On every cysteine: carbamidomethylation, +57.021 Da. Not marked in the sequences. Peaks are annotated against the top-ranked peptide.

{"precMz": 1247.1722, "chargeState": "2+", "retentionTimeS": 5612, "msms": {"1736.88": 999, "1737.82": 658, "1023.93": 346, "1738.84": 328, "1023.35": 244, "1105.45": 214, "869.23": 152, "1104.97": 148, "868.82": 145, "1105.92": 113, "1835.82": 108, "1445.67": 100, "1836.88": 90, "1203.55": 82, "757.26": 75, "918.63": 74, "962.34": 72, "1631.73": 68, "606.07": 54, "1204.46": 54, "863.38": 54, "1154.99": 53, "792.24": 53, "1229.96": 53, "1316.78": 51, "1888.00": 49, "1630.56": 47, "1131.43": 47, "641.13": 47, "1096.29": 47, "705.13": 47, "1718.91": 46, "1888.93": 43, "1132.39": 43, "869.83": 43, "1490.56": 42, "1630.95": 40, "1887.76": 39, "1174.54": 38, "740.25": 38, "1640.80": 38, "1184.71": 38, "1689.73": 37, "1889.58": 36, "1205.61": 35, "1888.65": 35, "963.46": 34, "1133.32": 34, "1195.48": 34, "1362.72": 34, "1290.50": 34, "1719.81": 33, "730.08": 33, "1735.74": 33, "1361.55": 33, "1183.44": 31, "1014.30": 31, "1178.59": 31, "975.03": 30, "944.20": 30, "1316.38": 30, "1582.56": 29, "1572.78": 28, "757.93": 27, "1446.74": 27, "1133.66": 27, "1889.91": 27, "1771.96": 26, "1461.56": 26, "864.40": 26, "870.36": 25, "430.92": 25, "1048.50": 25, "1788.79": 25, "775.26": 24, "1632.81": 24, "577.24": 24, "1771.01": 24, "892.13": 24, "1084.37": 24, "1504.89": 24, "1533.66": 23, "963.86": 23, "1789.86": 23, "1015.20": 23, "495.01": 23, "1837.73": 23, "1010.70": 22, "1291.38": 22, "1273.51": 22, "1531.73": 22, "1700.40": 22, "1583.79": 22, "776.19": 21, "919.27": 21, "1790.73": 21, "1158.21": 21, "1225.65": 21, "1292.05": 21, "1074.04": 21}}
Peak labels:
* 606.07 = y6
* 863.38 = y9 +SAV
* 962.34 = y10 +V
* 1203.55 = y13 +AGI
* 1316.78 = y14 +I
* 1445.67 = y15 +E
* 1736.88 = y18 +PGH
* 869.23 = y18++
* 1835.82 = y19 +V
* 1023.93 = y21++ +PI
* 1105.45 = y22++ +Y
* 757.26 = b7
* 1048.50 = b10 +PGH
* 1290.50 = b12 +EI
* 1361.55 = b13 +A
* 1531.73 = b15 +GI
* 1630.95 = b16 +V
* 1788.79 = b18 +SA
* 1888.00 = b19 +V
* 641.13 = b6-NH3
* 740.25 = b7-NH3
* 1273.51 = b12-NH3
* 864.40 = y9 isotope
* 963.46 = y10 isotope
* 1204.46 = y13 isotope
* 1291.38 = b12 isotope
* 1362.72 = b13 isotope
* 1446.74 = y15 isotope
* 1737.82 = y18 isotope
* 1789.86 = b18 isotope
* 1836.88 = y19 isotope
First choice: NAVYPIVPGHEIAGIVSAVGSDVTK
Probability: 0.99
Mods: none
Formula: C112H181N29O35
Calculated mass: 2492.3275 Da
Bond coverage: 12 of 24
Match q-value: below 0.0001
Observed mass: 2492.330 Da

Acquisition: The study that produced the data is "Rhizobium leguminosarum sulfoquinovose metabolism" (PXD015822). Taxonomy: Rhizobium cf. leguminosarum. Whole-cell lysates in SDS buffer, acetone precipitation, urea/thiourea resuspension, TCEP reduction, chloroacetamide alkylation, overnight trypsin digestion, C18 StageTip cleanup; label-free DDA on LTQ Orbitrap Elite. The protease here was trypsin. Tandem mass spectra were obtained on LTQ Orbitrap Elite by means of CID fragmentation. Fragment m/z values are accurate only to about 0.5.